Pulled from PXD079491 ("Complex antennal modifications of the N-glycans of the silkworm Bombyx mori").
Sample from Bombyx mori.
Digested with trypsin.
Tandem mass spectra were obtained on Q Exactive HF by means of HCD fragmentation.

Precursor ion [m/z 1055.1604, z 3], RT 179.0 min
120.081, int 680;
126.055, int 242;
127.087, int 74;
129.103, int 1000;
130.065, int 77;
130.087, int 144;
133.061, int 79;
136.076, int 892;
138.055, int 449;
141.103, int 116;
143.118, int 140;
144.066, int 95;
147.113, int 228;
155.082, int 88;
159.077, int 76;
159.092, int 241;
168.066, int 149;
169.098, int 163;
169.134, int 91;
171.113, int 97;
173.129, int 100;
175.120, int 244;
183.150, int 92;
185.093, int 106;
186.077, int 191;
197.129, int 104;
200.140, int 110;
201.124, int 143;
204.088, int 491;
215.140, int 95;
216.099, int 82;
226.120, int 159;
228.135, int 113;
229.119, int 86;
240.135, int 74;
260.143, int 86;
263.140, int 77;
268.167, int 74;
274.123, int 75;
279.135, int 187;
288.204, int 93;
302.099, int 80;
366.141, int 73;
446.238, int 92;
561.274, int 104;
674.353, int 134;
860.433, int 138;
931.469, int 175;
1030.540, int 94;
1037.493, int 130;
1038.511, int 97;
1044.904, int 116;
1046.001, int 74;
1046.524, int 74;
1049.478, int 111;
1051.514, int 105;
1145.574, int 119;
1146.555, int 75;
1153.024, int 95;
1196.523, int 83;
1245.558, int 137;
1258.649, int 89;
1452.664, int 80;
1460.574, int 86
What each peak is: 147.113 (y1), 446.238 (y4), 561.274 (y5), 674.353 (y6), 860.433 (y7), 931.469 (y8), 1030.540 (y9), 1145.574 (y10), 1258.649 (y11), 1452.664 (y25^2), 260.143 (b2), 1245.558 (b21^2), 129.103 (y1-18), 130.087 (y1-17), 200.140 (y2-18), 201.124 (y2-17), 1049.478 (p-17^3), 302.099 (internal-DDA), 120.081 (immonium F), 159.092 (immonium W)
Potential peptides:
1. MKDDAIVC(cam)NIGHFDC(cam)EIDVAWLDNNAK | strong
Precursor error: +12.2 ppm
Explained intensity: 39%
Cleavages seen: 10 of 26
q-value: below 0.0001
Protein match: Adenosylhomocysteinase (100101173, Q1HPU7)
Location: 289-315
Observed mass: 3162.459 Da